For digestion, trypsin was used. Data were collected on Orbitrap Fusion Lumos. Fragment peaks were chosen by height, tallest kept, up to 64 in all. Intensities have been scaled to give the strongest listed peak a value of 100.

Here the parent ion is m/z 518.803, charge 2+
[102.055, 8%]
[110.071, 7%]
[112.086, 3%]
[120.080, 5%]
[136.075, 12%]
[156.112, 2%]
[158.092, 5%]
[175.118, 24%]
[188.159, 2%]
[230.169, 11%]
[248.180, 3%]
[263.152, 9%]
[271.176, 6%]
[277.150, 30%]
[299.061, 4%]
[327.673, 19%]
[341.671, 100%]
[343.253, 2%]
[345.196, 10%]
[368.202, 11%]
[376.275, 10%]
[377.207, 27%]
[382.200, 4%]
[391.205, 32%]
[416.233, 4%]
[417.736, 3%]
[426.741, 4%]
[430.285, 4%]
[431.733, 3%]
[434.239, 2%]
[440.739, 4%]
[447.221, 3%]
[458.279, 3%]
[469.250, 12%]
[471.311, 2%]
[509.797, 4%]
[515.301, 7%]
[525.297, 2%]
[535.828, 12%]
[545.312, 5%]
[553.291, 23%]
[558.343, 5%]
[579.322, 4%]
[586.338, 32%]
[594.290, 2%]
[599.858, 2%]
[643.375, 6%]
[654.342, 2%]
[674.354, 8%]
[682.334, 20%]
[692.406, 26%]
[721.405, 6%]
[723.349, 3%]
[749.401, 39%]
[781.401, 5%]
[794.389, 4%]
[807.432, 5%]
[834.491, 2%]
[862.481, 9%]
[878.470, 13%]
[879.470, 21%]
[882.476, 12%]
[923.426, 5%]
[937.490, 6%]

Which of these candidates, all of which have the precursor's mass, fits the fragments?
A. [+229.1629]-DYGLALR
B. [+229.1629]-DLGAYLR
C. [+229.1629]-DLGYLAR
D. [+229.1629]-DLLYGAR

B fits best. The number of matched b and y ions is 5 for A, 9 for B, 7 for C and 6 for D.

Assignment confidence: 99%
Peaks accounted for:
imm(R-NH3): 112.086
imm(Y): 136.075
y1-NH3: 158.092
y1: 175.118
tag ion: 230.169
y2-NH3: 271.176
b1: 345.196
a2: 430.285
y3-NH3: 434.239
b2: 458.279
precursor-H2O^2: 509.797
b3: 515.301
a4: 558.343
y5: 579.322
b4: 586.338
y6: 692.406
a5: 721.405
b5: 749.401
a6: 834.491
b6: 862.481